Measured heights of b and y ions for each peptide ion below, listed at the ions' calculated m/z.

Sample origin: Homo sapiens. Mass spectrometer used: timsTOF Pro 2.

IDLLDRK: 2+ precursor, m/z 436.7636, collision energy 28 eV
229.118 16 b2
303.214 30 y2
342.202 19 b3
418.241 30 y3
531.325 21 y4
644.409 47 y5
726.414 20 b6
759.436 100 y6

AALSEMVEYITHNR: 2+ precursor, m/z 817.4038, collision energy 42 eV
426.221 77 y3
472.240 82 b5
527.268 100 y4
603.281 57 b6
640.353 94 y5
702.349 63 b7
803.416 56 y6
831.392 62 b8
932.458 85 y7
994.455 72 b9
1031.527 53 y8
1162.567 54 y9
1208.587 27 b11
1291.610 50 y10
1345.646 28 b12
1378.642 81 y11
1459.689 78 b13

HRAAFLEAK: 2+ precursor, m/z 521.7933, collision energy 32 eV
347.193 51 y3
460.277 100 y4
583.310 61 b5
678.382 68 y6
696.394 64 b6
825.437 30 b7
896.474 61 b8
905.520 87 y8

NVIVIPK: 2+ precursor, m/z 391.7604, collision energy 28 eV
244.166 79 y2
327.203 58 b3
357.250 75 y3
426.271 100 b4
456.318 94 y4
569.402 100 y5
668.471 60 y6

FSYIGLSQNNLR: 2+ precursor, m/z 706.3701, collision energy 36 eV
398.171 44 b3
402.246 30 y3
516.289 51 y4
568.277 38 b5
644.347 45 y5
681.361 45 b6
731.379 69 y6
844.464 33 y7
901.485 82 y8
1014.569 100 y9
1177.632 29 y10
1264.664 19 y11

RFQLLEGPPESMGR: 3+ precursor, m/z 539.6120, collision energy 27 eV
432.235 49 b3
450.213 95 y4
545.319 46 b4
658.404 100 b5
676.308 63 y6
773.361 36 y7
787.446 58 b6
830.383 62 y8
844.468 40 b7
959.425 56 y9

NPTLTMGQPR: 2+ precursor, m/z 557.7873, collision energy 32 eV
426.235 48 b4
457.252 65 y4
588.292 59 y5
658.323 45 b6
689.340 100 y6
802.424 93 y7
903.472 32 y8
1000.524 43 y9

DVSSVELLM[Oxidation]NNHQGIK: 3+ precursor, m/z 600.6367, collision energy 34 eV
291.672 100 y5++
582.336 52 y5
696.379 56 y6
770.857 47 b14++
827.399 77 b15++
957.457 62 y8
1104.524 38 b10

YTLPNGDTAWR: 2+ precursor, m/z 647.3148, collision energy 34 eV
265.118 30 b2
533.283 83 y4
648.310 97 y5
819.374 62 y7
916.427 100 y8
1029.511 49 y9
1130.559 88 y10

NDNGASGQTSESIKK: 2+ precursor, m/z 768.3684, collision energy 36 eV
230.077 100 b2
616.232 91 b7
845.338 64 b9
977.526 75 y9
1064.558 88 y10
1135.595 39 y11
1192.617 80 y12
1306.660 69 y13

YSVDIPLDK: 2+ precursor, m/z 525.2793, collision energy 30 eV
251.103 16 b2
262.140 7 y2
375.224 16 y3
465.198 12 b4
472.277 87 y4
578.282 15 b5
585.361 34 y5
675.335 10 b6
700.388 100 y6
788.419 7 b7
799.456 84 y7
886.488 65 y8
903.446 7 b8

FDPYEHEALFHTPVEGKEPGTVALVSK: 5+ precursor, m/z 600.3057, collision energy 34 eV
263.103 31 b2
436.266 81 y9++
446.297 57 y4
517.334 45 y5
616.403 100 y6
717.451 40 y7
755.927 82 y15++
774.472 43 y8
871.525 84 y9
1000.567 31 y10
1040.575 32 y20++
1185.684 40 y12

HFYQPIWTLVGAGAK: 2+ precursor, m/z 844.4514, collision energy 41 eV
275.171 22 y3
285.135 85 b2
346.208 20 y4
403.230 42 y5
448.198 42 b3
502.298 33 y6
576.257 100 b4
615.382 16 y7
673.309 19 b5
716.430 18 y8
786.393 19 b6
902.509 10 y9
972.473 12 b7
1015.594 18 y10
1073.520 12 b8
1112.646 40 y11
1186.604 16 b9
1240.705 16 y12
1285.673 7 b10
1403.768 57 y13
1413.731 9 b12
1550.837 16 y14